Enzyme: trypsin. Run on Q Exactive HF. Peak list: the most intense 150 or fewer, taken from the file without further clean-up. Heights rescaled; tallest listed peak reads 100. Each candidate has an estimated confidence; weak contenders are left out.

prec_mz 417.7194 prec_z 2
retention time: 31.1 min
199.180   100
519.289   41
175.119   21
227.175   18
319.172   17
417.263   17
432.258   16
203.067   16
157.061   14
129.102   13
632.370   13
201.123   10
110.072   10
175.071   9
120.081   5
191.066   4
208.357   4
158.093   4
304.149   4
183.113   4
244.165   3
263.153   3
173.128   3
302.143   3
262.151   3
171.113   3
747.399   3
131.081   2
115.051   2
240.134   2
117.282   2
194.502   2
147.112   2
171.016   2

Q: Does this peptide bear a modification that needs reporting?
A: None to report.

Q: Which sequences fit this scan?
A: SDLSLGSR - very strong, 99%

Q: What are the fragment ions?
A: y1-NH3 = 158.093 | int(LG) = 171.113 | int(LS-CO) = 173.128 | a2 = 175.071 | y1 = 175.119 | int(LS-H2O) = 183.113 | int(LS) = 201.123 | b2 = 203.067 | y2 = 262.151 | y3-NH3 = 302.143 | y3 = 319.172 | y4 = 432.258 | y5 = 519.289 | y6 = 632.370 | y7 = 747.399

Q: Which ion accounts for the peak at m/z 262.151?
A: m/z 262.151 is labelled y2, which refers to the last 2 residues (SR), charge 1+.

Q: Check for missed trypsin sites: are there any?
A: Zero.

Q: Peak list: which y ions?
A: y1, y2, y3, y4, y5, y6 and y7.

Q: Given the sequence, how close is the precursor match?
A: The deviation from the calculated m/z of 417.7194 is -0.1 ppm.